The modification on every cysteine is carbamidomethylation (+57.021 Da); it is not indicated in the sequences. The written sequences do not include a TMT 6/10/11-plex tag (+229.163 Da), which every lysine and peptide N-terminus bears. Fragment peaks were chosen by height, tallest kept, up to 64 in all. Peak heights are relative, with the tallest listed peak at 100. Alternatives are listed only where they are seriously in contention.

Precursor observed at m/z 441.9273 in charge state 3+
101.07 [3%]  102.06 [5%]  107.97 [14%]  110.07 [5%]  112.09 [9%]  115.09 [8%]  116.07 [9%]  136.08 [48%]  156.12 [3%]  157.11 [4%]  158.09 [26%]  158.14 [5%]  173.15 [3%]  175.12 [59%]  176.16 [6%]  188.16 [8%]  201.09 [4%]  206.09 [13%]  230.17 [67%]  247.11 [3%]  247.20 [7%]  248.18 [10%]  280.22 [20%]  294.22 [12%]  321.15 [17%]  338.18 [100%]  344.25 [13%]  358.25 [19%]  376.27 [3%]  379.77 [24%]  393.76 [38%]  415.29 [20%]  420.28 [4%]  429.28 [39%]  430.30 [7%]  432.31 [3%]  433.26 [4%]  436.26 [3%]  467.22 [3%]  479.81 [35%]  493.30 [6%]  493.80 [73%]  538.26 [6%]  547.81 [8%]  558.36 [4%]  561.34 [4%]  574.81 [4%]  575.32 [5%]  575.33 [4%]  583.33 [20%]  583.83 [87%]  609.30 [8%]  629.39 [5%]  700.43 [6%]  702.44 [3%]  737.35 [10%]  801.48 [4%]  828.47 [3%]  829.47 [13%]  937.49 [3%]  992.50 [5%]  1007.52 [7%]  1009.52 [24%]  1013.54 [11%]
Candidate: KQAAEYR
Est. probability: 99%
Modified residues: only the fixed ones
Chemical formula: C53[13C]8H100N14[15N]2O16
Monoisotopic mass: 1322.7712 Da
Share of listed intensity explained: 56%
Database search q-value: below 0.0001
Precursor neutral mass: 1322.760 Da
Assignments:
101.07 [3%][Imm-Q]  102.06 [5%][Imm-E]  107.97 [14%][unknown]  110.07 [5%][unknown]  112.09 [9%][Imm-R-NH3]  115.09 [8%][unknown]  116.07 [9%][unknown]  136.08 [48%][Imm-Y]  156.12 [3%][unknown]  157.11 [4%][y1-H2O]  158.09 [26%][y1-NH3]  158.14 [5%][unknown]  173.15 [3%][unknown]  175.12 [59%][y1]  176.16 [6%][unknown]  188.16 [8%][unknown]  201.09 [4%][internal AE]  206.09 [13%][unknown]  230.17 [67%][whole tag]  247.11 [3%][unknown]  247.20 [7%][unknown]  248.18 [10%][unknown]  280.22 [20%][unknown]  294.22 [12%][b1²⁺]  321.15 [17%][y2-NH3]  338.18 [100%][y2]  344.25 [13%][unknown]  358.25 [19%][b2²⁺]  376.27 [3%][unknown]  379.77 [24%][unknown]  393.76 [38%][b3²⁺]  415.29 [20%][unknown]  420.28 [4%][b4-H2O²⁺]  429.28 [39%][b4²⁺]  430.30 [7%][unknown]  432.31 [3%][unknown]  433.26 [4%][unknown]  436.26 [3%][precursor-NH3³⁺]  467.22 [3%][y3]  479.81 [35%][unknown]  493.30 [6%][unknown]  493.80 [73%][b5²⁺]  538.26 [6%][y4]  547.81 [8%][unknown]  558.36 [4%][unknown]  561.34 [4%][unknown]  574.81 [4%][unknown]  575.32 [5%][unknown]  575.33 [4%][b6²⁺]  583.33 [20%][unknown]  583.83 [87%][unknown]  609.30 [8%][y5]  629.39 [5%][unknown]  700.43 [6%][unknown]  702.44 [3%][unknown]  737.35 [10%][y6]  801.48 [4%][unknown]  828.47 [3%][unknown]  829.47 [13%][unknown]  937.49 [3%][unknown]  992.50 [5%][unknown]  1007.52 [7%][unknown]  1009.52 [24%][unknown]  1013.54 [11%][unknown]

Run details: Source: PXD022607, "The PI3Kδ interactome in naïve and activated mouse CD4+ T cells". The sample under study is from Mus musculus. Conditions of this sample: material: CD4+ T cell blasts; extract: streptavidin affinity purification; mixed: p110δ-AviTag vs control pull-down, unstimulated vs TCR-stimulated. Protease for the digest: trypsin. Note that the data were acquired on Q Exactive Plus with HCD fragmentation.